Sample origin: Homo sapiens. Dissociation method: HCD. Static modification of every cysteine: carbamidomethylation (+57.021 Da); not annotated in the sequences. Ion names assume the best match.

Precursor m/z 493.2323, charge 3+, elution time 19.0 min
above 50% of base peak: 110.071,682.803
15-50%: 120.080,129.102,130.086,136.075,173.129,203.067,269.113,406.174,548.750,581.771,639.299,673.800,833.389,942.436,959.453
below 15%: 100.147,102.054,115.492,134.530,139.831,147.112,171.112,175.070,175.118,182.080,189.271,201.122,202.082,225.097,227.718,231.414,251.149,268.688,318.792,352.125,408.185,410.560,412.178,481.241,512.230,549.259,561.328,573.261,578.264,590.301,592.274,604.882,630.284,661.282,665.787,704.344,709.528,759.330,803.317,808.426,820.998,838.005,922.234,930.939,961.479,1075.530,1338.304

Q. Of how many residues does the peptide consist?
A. Its length is 13 residues.

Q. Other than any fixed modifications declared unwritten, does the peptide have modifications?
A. No, nothing to report.

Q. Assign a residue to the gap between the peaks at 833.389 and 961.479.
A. Here the gap is 128.090, a match for lysine (K) with its residue mass of 128.095.

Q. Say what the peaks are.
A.
m/z 182.08: y1
m/z 269.11: y2
m/z 406.17: y3
m/z 590.30: y5
m/z 704.34: y6
m/z 833.39: y7
m/z 961.48: y8
m/z 481.24: y8++
m/z 1075.53: y9
m/z 581.77: y10++
m/z 639.30: y11++
m/z 682.80: y12++
m/z 201.12: b2
m/z 959.45: b9
m/z 408.19: y7-H2O++
m/z 573.26: y10-NH3++
m/z 630.28: y11-H2O++
m/z 673.80: y12-H2O++
m/z 173.13: a2
m/z 175.07: int SD-CO
m/z 202.08: int SN
m/z 203.07: int SD
m/z 102.05: immonium E
m/z 110.07: immonium H
m/z 136.08: immonium Y

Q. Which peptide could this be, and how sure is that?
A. LSDSNKENALHSY
Confidence in the match: very high

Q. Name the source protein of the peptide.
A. TRIO and F-actin-binding protein (TRIOBP, Q9H2D6), residues 1897 to 1909.

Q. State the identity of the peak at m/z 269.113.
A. m/z 269.113 is due to y2, that is, the last 2 residues (SY), charge 1+.

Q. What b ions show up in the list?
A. b2 and b9.

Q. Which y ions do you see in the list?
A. y1, y2, y3, y5, y6, y7, y8, y9, y10, y11 and y12.